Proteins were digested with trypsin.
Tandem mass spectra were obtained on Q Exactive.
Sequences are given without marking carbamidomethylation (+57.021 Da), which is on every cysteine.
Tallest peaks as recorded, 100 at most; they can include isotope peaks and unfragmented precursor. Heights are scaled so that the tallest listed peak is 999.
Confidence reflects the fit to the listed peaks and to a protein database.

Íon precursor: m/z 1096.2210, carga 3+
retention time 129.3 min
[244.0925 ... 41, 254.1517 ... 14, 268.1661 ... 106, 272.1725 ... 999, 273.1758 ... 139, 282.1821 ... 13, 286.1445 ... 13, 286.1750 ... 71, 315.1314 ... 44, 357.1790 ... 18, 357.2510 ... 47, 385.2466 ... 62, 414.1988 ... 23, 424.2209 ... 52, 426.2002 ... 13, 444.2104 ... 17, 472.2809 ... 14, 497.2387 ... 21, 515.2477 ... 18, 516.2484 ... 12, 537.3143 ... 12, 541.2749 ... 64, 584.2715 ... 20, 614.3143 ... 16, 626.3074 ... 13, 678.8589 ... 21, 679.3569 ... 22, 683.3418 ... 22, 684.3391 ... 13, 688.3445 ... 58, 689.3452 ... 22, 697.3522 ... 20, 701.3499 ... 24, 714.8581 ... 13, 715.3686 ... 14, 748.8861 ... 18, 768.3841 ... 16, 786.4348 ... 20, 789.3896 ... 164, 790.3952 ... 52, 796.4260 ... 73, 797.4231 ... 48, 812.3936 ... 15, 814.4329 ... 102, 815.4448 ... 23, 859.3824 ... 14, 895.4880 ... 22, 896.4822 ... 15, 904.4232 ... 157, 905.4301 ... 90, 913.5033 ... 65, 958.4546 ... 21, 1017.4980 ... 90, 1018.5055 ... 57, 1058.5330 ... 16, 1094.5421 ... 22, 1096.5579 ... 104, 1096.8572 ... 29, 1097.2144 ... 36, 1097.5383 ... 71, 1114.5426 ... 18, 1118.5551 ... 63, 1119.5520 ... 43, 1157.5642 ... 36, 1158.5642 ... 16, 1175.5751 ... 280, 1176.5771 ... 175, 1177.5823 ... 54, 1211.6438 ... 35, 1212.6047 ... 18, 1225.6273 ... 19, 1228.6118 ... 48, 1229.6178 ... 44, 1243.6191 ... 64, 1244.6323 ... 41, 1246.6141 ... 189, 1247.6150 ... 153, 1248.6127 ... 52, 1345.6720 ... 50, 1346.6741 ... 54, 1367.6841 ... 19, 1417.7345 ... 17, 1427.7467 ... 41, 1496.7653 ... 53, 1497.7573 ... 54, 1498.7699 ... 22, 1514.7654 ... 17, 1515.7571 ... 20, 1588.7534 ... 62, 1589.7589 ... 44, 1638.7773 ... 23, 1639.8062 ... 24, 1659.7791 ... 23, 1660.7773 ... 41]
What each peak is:
- 272.1725: y2 +PR
- 541.2749: y5 +GPD
- 688.3445: y6 +F
- 789.3896: y7 +T
- 904.4232: y8 +N(deam)
- 1017.4980: y9 +L
- 1118.5551: y10 +T
- 1175.5751: y11 +G
- 1246.6141: y12 +A
- 1345.6720: y13 +V
- 1588.7534: y16 +GDA
- 1659.7791: y17 +A
- 286.1750: b3 +ATL
- 385.2466: b4 +V
- 472.2809: b5 +S
- 701.3499: b8 +GDG
- 814.4329: b9 +I
- 913.5033: b10 +V
- 1243.6191: b13 +SNE
- 1427.7467: b15 +LA
- 1514.7654: b16 +S
- 1157.5642: y11-H2O
- 1228.6118: y12-H2O
- 268.1661: b3-H2O
- 626.3074: b7-H2O
- 683.3418: b8-H2O
- 796.4260: b9-H2O
- 895.4880: b10-H2O
- 1225.6273: b13-H2O
- 1496.7653: b16-H2O
- 1497.7573: b16-NH3
- 357.2510: a4
- 786.4348: a9
- 244.0925: int. NE
- 315.1314: int. AGDA
- 357.1790: int. NEL
- 444.2104: int. SNEL
- 273.1758: y2 M+1
- 684.3391: b8-H2O M+1
- 689.3452: y6 M+1
- 790.3952: y7 M+1
- 797.4231: b9-H2O M+1
- 905.4301: y8 M+1
- 1018.5055: y9 M+1
- 1119.5520: y10 M+1
- 1158.5642: y11-H2O M+1
- 1176.5771: y11 M+1
- 1177.5823: y11 M+2
- 1229.6178: y12-H2O M+1
- 1244.6323: b13 M+1
- 1247.6150: y12 M+1
- 1248.6127: y12 M+2
- 1346.6741: y13 M+1
- 1498.7699: b16-NH3 M+1
- 1515.7571: b16 M+1
- 1589.7589: y16 M+1
- 1660.7773: y17 M+1
First choice: ATLVSGDGIVSNELASIAGDAVAGTLN(deam)TFGPDPR, 0.99
PTMs: deamidation on N27
Calculated mass: 3285.6365 Da
Share of listed intensity explained: 84%
Bond coverage: 21 of 33
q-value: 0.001
Neutral mass: 3285.641 Da
Residues the ladder does not order: A1-L3, G6-G8, S11-E13, L14-A15, G19-A21, G30-D32, P33-R34